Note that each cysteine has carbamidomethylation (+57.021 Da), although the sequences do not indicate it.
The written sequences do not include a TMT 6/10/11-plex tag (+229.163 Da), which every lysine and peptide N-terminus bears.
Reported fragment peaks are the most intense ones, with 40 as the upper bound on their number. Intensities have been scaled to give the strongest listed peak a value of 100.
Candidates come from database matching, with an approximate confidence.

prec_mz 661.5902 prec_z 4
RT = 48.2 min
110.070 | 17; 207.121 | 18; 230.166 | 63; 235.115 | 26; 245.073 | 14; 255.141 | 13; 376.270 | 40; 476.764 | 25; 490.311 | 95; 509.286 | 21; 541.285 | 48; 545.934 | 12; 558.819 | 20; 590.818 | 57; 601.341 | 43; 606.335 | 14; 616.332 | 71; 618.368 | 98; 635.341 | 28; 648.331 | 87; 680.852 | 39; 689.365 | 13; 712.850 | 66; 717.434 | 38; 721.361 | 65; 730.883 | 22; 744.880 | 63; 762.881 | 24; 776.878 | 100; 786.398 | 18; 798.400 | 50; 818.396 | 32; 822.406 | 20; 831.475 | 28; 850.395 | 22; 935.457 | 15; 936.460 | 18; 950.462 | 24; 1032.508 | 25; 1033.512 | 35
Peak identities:
cleaved tag 230.17
internal DE 245.07
y1+ 376.27
b4++ 476.76
y2+ 490.31
b5++ 541.29
b6++ 590.82
y3-NH3+ 601.34
y3+ 618.37
b7++ 648.33
b8++ 712.85
y4+ 717.43
b9++ 776.88
y5+ 831.48
b10++ 850.40
Matches:
  M[+15.9949]SMKEVDEQM[+15.9949]LNVQNK (prob. 0.65)
  MSM[+15.9949]KEVDEQM[+15.9949]LNVQNK (prob. 0.35)
These differ only in where the modification sits.

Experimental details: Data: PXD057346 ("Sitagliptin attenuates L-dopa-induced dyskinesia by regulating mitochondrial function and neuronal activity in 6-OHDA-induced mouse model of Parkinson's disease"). Material from Mus musculus was analysed. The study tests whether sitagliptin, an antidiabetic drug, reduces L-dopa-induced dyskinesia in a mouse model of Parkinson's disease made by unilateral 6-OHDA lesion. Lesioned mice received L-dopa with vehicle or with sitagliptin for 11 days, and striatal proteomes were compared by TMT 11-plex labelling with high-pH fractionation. Sample details: run type: fraction series; material: striatum; mixed conditions: vehicle + L-dopa and sitagliptin + L-dopa; fraction: fraction 01. The proteins underwent trypsin digestion. Fragmentation: HCD; instrument: Orbitrap Exploris 240.